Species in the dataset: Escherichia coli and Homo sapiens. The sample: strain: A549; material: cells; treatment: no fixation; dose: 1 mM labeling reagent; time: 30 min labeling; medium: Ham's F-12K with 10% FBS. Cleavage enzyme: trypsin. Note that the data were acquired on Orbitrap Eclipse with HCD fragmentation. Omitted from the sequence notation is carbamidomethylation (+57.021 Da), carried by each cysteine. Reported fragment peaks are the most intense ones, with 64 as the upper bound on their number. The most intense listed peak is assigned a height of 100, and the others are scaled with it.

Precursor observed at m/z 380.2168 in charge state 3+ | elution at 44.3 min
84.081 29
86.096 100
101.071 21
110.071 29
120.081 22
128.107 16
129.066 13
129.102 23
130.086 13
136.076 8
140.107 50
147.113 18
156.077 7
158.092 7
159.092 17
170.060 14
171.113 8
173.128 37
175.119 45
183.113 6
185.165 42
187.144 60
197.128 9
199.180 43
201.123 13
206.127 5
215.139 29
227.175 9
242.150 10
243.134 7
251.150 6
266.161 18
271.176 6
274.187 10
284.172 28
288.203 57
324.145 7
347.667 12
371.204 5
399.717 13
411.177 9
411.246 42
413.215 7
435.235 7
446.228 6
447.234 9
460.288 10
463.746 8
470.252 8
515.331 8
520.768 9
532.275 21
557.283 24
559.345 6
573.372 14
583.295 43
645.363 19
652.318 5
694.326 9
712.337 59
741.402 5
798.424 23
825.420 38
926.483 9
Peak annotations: 147.113 y1 +K, 284.172 y2 +H, 470.252 y3 +W, 557.283 y4 +S, 741.402 y5 +K[Propionyl], 371.204 y5++, 798.424 y6 +G, 399.717 y6++, 435.235 y7++ +A, 926.483 y8 +G, 463.746 y8++, 129.102 y1-H2O, 130.086 y1-NH3, 266.161 y2-H2O, 185.165 a2, 242.150 int(IGA), 411.177 int(SWH), 84.081 imm. K-NH3, 86.096 imm. L/I, 110.071 imm. H, 159.092 imm. W
Best candidate: VIGAGK[Propionyl]SWHK
Probability: 90%
Elemental formula: C53H83N15O13 | Error: -0.8 ppm | Intensity explained: 34% | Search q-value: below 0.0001 | Protein: Cysteine and glycine-rich protein 1 (CSRP1, P21291) | Position in protein: 132-141 | Order not fixed by the main ion series: V1-I2